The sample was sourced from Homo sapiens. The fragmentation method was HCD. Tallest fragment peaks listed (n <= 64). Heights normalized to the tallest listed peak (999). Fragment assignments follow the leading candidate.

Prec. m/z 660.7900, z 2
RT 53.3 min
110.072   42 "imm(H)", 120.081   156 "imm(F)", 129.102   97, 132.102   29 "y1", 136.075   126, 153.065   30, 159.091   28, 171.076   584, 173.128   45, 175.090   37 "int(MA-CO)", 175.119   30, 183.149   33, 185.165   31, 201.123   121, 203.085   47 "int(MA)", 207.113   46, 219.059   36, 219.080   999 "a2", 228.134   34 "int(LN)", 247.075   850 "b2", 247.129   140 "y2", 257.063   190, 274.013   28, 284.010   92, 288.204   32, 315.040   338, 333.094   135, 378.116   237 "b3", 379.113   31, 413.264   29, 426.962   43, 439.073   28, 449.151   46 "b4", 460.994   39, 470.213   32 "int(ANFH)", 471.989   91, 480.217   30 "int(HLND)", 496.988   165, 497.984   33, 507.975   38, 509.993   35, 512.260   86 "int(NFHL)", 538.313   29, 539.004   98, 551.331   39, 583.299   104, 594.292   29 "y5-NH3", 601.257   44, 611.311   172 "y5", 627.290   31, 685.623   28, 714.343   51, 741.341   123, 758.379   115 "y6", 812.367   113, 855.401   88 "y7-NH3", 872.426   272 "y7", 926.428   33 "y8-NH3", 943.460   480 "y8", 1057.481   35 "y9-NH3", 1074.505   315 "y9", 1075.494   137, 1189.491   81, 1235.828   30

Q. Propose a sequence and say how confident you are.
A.
1. DMMANFHLNDL: 99%

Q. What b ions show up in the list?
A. b2, b3 and b4.

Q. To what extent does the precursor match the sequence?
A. The m/z calculates to 660.7892, so the error is +1.2 ppm.